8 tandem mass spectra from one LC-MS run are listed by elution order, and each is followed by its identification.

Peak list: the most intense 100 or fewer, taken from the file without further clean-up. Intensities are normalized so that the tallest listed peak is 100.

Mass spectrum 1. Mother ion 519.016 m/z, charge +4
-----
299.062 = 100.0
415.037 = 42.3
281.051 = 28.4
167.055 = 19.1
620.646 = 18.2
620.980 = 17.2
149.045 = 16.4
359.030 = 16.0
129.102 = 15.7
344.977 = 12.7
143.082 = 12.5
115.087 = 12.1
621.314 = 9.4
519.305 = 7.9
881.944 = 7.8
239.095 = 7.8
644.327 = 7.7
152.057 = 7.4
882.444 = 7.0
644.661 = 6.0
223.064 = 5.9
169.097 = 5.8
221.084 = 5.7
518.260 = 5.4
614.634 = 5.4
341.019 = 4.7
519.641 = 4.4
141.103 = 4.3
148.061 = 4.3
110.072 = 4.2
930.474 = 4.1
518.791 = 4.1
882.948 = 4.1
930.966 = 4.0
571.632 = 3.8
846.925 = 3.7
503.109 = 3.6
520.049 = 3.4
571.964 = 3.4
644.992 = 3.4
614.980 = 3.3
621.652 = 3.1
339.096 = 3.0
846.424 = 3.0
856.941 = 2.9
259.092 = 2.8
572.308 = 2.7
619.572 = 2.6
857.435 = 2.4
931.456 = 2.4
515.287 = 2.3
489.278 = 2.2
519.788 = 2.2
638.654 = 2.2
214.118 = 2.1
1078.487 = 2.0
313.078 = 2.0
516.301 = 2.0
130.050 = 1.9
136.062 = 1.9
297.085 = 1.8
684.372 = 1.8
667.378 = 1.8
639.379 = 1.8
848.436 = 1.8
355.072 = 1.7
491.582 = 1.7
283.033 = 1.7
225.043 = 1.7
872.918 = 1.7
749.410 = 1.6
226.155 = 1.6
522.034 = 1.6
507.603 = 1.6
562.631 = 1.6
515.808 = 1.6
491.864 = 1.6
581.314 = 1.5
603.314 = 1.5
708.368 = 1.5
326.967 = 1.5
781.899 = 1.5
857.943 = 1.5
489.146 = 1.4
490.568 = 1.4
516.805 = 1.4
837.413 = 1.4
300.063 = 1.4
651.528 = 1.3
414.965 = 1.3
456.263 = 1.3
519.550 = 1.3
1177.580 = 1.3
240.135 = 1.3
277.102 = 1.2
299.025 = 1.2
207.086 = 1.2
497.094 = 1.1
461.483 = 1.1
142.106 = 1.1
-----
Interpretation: AAAPAEEKKVEAKKEESEE (prob. 0.99)
Modified residues: none | Elemental formula: C87H145N23O35
Assignments: 115.087 [a2+], 130.050 [y1-H2O+], 143.082 [b2+], 148.061 [y1+], 214.118 [b3+], 259.092 [y2-H2O+], 277.102 [y2+], 489.278 [b10-H2O++], 620.646 [y16+++], 620.980 [y16+++ 13C], 621.314 [y16+++ 13C2], 621.652 [y16+++ 13C3], 644.327 [y17+++], 644.661 [y17+++ 13C], 644.992 [y17+++ 13C2], 708.368 [y12-H2O++], 781.899 [y13++], 837.413 [y14-H2O++], 846.424 [y14++], 846.925 [y14++ 13C], 872.918 [y15-H2O++], 881.944 [y15++], 882.444 [y15++ 13C], 882.948 [y15++ 13C2], 930.474 [y16++], 931.456 [y8-H2O+], 1078.487 [y9+], 1177.580 [y10+]

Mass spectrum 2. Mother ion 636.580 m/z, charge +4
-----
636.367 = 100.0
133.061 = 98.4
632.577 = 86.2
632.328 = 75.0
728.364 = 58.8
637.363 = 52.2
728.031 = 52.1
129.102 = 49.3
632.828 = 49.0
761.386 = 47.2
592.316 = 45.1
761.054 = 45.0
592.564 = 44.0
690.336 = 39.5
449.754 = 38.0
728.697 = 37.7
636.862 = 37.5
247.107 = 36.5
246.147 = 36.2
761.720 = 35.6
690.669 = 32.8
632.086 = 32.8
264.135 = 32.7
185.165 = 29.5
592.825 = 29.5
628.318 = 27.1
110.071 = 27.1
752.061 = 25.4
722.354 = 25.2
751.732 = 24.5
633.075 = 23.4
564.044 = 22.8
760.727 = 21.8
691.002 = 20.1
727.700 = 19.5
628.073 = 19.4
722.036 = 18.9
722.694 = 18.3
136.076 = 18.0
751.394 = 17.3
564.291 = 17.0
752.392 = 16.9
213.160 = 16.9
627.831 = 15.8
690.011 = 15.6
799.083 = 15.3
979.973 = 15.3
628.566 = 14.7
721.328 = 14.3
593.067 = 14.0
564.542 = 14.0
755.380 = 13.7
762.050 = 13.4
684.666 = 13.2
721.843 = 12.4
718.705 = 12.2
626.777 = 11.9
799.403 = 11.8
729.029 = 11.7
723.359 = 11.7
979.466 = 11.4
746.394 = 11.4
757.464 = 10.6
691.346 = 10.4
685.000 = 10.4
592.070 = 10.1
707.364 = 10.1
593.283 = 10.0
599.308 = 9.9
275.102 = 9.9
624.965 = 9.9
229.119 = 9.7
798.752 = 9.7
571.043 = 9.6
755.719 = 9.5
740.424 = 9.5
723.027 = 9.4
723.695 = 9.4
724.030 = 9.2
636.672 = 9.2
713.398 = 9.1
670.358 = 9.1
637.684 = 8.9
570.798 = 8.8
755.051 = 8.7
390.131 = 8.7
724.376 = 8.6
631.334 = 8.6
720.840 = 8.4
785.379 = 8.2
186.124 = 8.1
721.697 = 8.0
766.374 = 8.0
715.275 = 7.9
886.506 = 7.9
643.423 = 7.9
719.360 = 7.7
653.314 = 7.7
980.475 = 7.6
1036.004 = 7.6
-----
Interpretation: QYDSTHGKFHGTVKAENGKLVIN (prob. 0.99)
Modified residues: none | Elemental formula: C112H175N33O35
Assignments: 110.071 [immonium H], 133.061 [y1+], 136.076 [immonium Y], 229.119 [y2-NH3+], 246.147 [y2+], 264.135 [a2+], 275.102 [b2-NH3+], 390.131 [b3-NH3+], 632.086 [parent-H2O++++], 632.328 [parent-NH3++++], 632.577 [parent-NH3++++ 13C], 632.828 [parent-NH3++++ 13C2], 633.075 [parent-NH3++++ 13C3], 643.423 [y6+], 653.314 [b18+++], 715.275 [b6-NH3+], 720.840 [b13-H2O++], 721.328 [b13-NH3++], 740.424 [y14++], 751.394 [y21+++], 751.732 [y21+++ 13C], 752.061 [y21+++ 13C2], 752.392 [y21+++ 13C3], 757.464 [y7+], 785.379 [b14-NH3++], 886.506 [y8+], 979.466 [b18++], 979.973 [b18++ 13C], 980.475 [b18++ 13C2]

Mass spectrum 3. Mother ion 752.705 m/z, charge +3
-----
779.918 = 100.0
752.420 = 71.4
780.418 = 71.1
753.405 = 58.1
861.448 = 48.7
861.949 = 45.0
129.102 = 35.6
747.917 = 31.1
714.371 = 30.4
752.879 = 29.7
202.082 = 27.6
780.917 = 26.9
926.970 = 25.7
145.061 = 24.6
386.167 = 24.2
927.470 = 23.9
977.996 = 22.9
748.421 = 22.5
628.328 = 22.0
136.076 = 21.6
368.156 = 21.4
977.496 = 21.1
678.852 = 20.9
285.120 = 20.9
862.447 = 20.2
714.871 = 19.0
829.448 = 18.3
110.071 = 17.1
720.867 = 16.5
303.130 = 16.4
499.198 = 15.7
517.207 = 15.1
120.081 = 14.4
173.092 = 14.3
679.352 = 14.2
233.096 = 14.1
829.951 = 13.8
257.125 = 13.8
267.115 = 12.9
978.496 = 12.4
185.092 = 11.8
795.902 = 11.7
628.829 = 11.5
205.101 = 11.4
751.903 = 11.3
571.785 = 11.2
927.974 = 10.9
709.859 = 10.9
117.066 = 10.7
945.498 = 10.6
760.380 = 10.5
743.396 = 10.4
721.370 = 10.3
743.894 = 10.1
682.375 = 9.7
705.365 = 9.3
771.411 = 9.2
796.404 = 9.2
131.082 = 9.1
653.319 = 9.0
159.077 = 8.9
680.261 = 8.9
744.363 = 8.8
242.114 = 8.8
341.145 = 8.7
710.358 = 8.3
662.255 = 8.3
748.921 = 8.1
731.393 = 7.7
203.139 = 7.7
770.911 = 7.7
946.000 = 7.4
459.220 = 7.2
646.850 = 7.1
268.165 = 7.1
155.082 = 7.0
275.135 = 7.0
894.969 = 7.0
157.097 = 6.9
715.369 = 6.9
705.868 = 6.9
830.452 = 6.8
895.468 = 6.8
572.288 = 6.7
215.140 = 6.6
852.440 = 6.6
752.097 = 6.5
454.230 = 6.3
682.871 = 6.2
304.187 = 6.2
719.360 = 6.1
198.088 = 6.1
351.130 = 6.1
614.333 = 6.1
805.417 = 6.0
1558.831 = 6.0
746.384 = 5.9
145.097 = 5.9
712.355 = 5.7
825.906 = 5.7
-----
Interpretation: SGGTTMYPGIADRM(ox)QKEITAL (prob. 0.99)
Modified residues: oxidation on M14 | Elemental formula: C95H158N26O33S2
Assignments: 117.066 [a2+], 136.076 [immonium Y], 145.061 [b2+], 202.082 [b3+], 203.139 [y2+], 268.165 [internal PGI], 275.135 [a4+], 285.120 [b4-H2O+], 303.130 [b4+], 304.187 [y3+], 386.167 [b5-H2O+], 454.230 [internal PGIAD], 517.207 [b6-H2O+], 731.393 [y13++], 747.917 [y14-CH4SO++], 748.421 [y14-CH4SO++ 13C], 748.921 [y14-CH4SO++ 13C2], 770.911 [y14-H2O++], 771.411 [y14-NH3++], 779.918 [y14++], 780.418 [y14++ 13C], 780.917 [y14++ 13C2], 829.448 [y15-CH4SO++], 829.951 [y15-CH4SO++ 13C], 830.452 [y15-CH4SO++ 13C2], 852.440 [y15-H2O++], 861.448 [y15++], 861.949 [y15++ 13C], 862.447 [y15++ 13C2], 894.969 [y16-CH4SO++], 895.468 [y16-CH4SO++ 13C], 926.970 [y16++], 927.470 [y16++ 13C], 927.974 [y16++ 13C2], 945.498 [y17-CH4SO++], 946.000 [y17-CH4SO++ 13C], 977.496 [y17++], 977.996 [y17++ 13C], 978.496 [y17++ 13C2], 1558.831 [y14+]

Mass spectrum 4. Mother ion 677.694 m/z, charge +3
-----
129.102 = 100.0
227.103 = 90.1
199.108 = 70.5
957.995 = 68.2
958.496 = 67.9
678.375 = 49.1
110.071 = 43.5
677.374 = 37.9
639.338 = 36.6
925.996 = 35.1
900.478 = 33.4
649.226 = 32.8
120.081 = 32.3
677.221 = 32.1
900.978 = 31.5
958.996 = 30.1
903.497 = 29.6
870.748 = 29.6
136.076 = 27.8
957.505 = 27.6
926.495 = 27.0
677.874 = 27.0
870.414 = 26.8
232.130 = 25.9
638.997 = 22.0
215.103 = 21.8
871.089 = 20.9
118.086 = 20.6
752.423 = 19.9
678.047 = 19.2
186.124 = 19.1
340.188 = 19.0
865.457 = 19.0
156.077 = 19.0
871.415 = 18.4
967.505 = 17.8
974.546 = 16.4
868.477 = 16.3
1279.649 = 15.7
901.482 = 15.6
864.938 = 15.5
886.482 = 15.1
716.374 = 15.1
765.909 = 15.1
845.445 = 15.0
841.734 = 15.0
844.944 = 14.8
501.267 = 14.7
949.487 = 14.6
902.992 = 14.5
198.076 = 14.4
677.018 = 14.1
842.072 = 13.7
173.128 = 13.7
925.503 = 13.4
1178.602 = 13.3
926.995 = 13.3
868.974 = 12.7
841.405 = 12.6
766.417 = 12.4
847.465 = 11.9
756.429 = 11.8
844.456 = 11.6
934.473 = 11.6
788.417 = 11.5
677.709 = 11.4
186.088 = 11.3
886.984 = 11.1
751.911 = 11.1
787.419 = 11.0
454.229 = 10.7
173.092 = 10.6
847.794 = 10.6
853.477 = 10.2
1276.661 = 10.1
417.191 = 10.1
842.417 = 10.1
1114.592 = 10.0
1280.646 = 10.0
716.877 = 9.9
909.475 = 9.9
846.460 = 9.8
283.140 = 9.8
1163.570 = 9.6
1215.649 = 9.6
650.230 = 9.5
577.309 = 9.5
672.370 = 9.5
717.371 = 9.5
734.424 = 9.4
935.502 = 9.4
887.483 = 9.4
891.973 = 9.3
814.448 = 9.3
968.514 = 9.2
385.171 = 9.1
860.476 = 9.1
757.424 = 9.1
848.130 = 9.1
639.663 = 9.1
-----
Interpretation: PELNGKLTGM(ox)AFRVPTANV (prob. 0.99)
Modified residues: oxidation on M10 | Elemental formula: C89H147N25O27S
Assignments: 118.086 [y1+], 120.081 [immonium F], 173.092 [internal TA], 186.088 [internal AN], 186.124 [internal GK], 199.108 [a2+], 215.103 [y2-NH3+], 227.103 [b2+], 232.130 [y2+], 340.188 [b3+], 454.229 [b4+], 501.267 [y5+], 639.338 [b6+], 716.374 [b13++], 716.877 [b13++ 13C], 734.424 [b7-H2O+], 751.911 [y14-H2O++], 752.423 [b7+], 756.429 [y7+], 765.909 [b14++], 766.417 [b14++ 13C], 814.448 [b15++], 846.460 [y16++], 853.477 [b8+], 886.482 [y8-NH3+], 887.483 [y8-NH3+ 13C], 900.478 [b17++], 900.978 [b17++ 13C], 901.482 [b17++ 13C2], 902.992 [y17++], 903.497 [y8+], 957.505 [b18++], 967.505 [y18++], 974.546 [y9+], 1178.602 [y11+], 1215.649 [y12-CH4SO+], 1279.649 [y12+], 1280.646 [y12+ 13C]

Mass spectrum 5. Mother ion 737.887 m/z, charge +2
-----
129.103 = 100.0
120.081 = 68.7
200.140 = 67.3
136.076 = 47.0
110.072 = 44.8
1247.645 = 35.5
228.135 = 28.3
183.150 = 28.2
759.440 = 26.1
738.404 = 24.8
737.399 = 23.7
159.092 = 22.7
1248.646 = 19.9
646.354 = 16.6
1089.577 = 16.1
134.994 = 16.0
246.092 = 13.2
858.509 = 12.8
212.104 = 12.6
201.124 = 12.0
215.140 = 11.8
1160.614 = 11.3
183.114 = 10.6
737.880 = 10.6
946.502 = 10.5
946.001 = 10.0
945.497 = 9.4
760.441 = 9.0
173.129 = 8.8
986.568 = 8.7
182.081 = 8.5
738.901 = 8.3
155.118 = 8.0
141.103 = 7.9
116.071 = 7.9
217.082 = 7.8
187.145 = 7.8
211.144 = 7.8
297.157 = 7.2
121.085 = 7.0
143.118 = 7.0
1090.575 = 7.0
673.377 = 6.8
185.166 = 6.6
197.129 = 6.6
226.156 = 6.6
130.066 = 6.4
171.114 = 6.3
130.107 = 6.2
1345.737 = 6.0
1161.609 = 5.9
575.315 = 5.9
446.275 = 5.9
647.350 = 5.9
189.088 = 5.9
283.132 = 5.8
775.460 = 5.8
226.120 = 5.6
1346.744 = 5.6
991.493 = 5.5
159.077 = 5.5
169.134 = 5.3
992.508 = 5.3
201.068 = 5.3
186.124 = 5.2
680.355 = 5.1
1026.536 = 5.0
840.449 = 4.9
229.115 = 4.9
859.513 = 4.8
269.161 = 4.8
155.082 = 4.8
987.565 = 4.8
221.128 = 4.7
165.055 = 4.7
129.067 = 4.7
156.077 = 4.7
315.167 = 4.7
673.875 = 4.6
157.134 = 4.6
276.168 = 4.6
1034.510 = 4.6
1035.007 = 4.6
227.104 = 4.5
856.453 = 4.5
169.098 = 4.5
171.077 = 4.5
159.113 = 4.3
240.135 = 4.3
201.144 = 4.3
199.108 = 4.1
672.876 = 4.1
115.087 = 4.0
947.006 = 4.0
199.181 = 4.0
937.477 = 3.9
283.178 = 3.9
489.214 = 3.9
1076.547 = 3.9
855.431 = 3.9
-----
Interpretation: NISACQVIAEAVRT (prob. 0.99)
Modified residues: none | Elemental formula: C61H107N19O21S
Assignments: 200.140 [a2+], 201.144 [a2+ 13C], 228.135 [b2+], 276.168 [y2+], 297.157 [b3-H2O+], 315.167 [b3+], 446.275 [y4+], 489.214 [b5+], 575.315 [y5+], 646.354 [y6+], 759.440 [y7+], 760.441 [y7+ 13C], 858.509 [y8+], 859.513 [y8+ 13C], 986.568 [y9+], 987.565 [y9+ 13C], 1089.577 [y10+], 1090.575 [y10+ 13C], 1160.614 [y11+], 1161.609 [y11+ 13C], 1247.645 [y12+], 1248.646 [y12+ 13C]

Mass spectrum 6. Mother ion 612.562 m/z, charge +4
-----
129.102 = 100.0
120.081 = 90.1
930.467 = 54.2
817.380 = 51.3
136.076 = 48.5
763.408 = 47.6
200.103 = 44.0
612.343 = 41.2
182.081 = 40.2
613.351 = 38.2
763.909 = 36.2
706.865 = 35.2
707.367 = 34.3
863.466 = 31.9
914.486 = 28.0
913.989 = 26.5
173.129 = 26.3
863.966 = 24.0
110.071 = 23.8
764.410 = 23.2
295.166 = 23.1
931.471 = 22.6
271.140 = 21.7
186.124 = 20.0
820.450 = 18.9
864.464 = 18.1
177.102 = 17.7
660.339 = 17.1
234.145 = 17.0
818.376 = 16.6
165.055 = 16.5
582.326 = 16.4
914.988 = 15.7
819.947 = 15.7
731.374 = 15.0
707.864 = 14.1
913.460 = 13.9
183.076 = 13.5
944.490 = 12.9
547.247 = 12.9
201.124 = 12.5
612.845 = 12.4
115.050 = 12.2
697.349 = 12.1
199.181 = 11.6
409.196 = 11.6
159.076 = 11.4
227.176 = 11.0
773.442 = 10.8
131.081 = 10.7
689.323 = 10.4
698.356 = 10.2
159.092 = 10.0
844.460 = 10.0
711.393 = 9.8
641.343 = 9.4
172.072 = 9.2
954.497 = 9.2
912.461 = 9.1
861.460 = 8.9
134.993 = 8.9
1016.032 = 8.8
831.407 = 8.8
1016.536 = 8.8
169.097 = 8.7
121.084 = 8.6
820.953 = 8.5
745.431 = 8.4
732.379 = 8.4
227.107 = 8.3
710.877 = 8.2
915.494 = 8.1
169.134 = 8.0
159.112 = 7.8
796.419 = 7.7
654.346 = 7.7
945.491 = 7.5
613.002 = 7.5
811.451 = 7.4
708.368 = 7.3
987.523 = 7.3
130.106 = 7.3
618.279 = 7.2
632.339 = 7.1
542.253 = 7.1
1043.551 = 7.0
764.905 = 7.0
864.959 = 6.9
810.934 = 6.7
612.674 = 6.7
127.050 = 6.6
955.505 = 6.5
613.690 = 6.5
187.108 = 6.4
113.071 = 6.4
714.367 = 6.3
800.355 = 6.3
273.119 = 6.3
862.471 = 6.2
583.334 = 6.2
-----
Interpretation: GGGTGSGFTSLLMERLSVDYGKKS (prob. 0.99)
Modified residues: none | Elemental formula: C105H171N29O36S
Assignments: 115.050 [b2+], 120.081 [immonium F], 121.084 [immonium F 13C], 136.076 [immonium Y], 172.072 [b3+], 234.145 [y2+], 273.119 [b4+], 582.326 [y5+], 583.334 [y5+ 13C], 632.339 [y11-H2O++], 641.343 [y11++], 697.349 [y6+], 698.356 [y6+ 13C], 706.865 [y12++], 707.367 [y12++ 13C], 707.864 [y12++ 13C2], 708.368 [y12++ 13C3], 763.408 [y13++], 763.909 [y13++ 13C], 764.410 [y13++ 13C2], 796.419 [y7+], 819.947 [y14++], 820.450 [y14++ 13C], 820.953 [y14++ 13C2], 863.466 [y15++], 863.966 [y15++ 13C], 864.464 [y15++ 13C2], 864.959 [y15++ 13C3], 913.989 [y16++], 914.486 [y16++ 13C], 914.988 [y16++ 13C2], 915.494 [y16++ 13C3], 987.523 [y17++], 1016.032 [y18++], 1016.536 [y18++ 13C]

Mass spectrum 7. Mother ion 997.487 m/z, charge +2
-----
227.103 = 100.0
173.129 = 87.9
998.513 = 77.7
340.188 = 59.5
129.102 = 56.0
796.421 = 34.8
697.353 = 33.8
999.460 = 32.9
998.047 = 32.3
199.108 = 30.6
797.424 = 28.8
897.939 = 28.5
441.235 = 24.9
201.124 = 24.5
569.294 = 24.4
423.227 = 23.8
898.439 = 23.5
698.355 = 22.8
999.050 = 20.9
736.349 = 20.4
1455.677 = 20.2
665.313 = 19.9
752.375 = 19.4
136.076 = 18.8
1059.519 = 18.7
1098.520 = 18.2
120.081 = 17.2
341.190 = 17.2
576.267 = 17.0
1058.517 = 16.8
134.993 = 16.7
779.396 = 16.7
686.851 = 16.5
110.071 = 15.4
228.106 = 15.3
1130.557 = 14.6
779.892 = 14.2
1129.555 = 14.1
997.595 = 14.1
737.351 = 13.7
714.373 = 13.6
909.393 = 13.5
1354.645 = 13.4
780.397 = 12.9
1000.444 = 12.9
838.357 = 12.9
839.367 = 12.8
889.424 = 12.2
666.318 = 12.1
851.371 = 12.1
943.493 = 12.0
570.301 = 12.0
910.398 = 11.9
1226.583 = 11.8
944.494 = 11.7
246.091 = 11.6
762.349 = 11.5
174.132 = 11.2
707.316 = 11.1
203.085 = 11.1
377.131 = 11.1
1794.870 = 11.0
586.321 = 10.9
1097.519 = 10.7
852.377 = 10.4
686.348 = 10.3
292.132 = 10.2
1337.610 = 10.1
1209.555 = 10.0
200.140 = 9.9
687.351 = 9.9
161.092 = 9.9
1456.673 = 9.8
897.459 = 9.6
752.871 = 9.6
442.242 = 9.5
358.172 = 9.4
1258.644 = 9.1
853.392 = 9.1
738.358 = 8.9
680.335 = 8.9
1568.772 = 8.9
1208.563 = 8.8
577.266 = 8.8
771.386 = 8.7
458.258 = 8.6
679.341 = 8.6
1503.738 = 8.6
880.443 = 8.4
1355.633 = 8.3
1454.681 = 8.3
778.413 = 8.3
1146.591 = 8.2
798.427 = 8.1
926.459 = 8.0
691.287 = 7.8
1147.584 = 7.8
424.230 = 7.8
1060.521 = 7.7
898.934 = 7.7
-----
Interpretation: TVPELTQQVFDAKNMMAA (prob. 0.99)
Modified residues: none | Elemental formula: C86H140N22O28S2
Assignments: 120.081 [immonium F], 161.092 [y2+], 173.129 [a2+], 174.132 [a2+ 13C], 201.124 [b2+], 292.132 [y3+], 340.188 [internal PEL], 341.190 [internal PEL 13C], 358.172 [internal TQQ], 377.131 [internal NMM], 441.235 [internal PELT], 442.242 [internal PELT 13C], 569.294 [internal PELTQ], 570.301 [internal PELTQ 13C], 665.313 [y6+], 666.318 [y6+ 13C], 697.353 [internal PELTQQ], 698.355 [internal PELTQQ 13C], 736.349 [y7+], 737.351 [y7+ 13C], 738.358 [y7+ 13C2], 752.375 [b7-NH3+], 851.371 [y8+], 852.377 [y8+ 13C], 880.443 [b8-NH3+], 897.459 [b8+], 1097.519 [y10+], 1208.563 [y11-NH3+], 1258.644 [b11+], 1454.681 [y13+]

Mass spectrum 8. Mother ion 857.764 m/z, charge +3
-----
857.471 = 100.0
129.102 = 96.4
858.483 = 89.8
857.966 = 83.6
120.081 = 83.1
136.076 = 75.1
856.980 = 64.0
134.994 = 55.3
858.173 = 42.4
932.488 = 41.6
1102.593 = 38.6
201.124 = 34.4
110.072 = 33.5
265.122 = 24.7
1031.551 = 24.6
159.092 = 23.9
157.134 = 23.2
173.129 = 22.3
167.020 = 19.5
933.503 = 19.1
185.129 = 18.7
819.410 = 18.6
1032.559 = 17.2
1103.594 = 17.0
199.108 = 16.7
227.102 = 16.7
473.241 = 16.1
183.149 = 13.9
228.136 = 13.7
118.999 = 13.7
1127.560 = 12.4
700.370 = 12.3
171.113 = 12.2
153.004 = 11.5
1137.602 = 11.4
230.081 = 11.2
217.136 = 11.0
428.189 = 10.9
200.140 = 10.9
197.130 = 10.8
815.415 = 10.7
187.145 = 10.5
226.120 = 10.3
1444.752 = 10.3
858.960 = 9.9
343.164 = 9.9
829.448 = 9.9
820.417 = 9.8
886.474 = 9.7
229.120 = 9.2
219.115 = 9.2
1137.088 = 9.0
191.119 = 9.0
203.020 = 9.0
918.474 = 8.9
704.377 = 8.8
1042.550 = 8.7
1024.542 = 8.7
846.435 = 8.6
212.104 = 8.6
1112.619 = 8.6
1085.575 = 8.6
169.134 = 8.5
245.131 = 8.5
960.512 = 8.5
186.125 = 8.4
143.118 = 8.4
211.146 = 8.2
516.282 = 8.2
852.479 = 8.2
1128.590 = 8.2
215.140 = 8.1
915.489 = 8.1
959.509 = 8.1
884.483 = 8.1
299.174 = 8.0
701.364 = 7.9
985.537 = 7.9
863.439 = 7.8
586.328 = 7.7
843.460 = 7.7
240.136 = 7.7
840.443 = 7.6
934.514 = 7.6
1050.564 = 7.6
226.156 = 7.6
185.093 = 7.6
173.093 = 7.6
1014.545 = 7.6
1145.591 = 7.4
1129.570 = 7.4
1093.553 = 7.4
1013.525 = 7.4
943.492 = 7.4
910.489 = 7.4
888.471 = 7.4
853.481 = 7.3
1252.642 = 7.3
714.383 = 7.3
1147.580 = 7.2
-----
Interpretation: AFNSGKVDIVAINDPFIDLNYM(ox)V (prob. 0.90)
Modified residues: oxidation on M22 | Elemental formula: C117H179N27O36S
Assignments: 120.081 [immonium F], 136.076 [immonium Y], 191.119 [a2+], 201.124 [y2-CH4SO+], 219.115 [b2+], 265.122 [y2+], 299.174 [internal AIN], 343.164 [internal IND], 428.189 [y3+], 473.241 [internal DPFI], 516.282 [b10++], 586.328 [internal PFIDL], 700.370 [internal PFIDLN], 704.377 [b7+], 819.410 [b8+], 820.417 [b8+ 13C], 932.488 [b9+], 1013.525 [b10-H2O+], 1014.545 [b10-NH3+], 1031.551 [b10+], 1032.559 [b10+ 13C], 1085.575 [b11-NH3+], 1102.593 [b11+], 1103.594 [b11+ 13C], 1127.560 [y9+], 1145.591 [b21-NH3++], 1444.752 [b14+]

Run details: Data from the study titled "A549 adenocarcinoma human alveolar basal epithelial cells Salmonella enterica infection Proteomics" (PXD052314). The study covers Escherichia coli and Homo sapiens. The study asks whether proteasome-derived peptides act as antimicrobial defense peptides and how proteasome composition changes during bacterial infection. A549 lung epithelial cells were infected with Salmonella enterica for 1 or 4 hours in triplicate and analysed by whole-cell shotgun proteomics, peptidomics of proteasome-derived peptides (MAPP) and proteasome pull-down proteomics. The experiment did not involve protease digestion of the sample. MS instrument: Orbitrap Exploris 480 | fragmentation: HCD.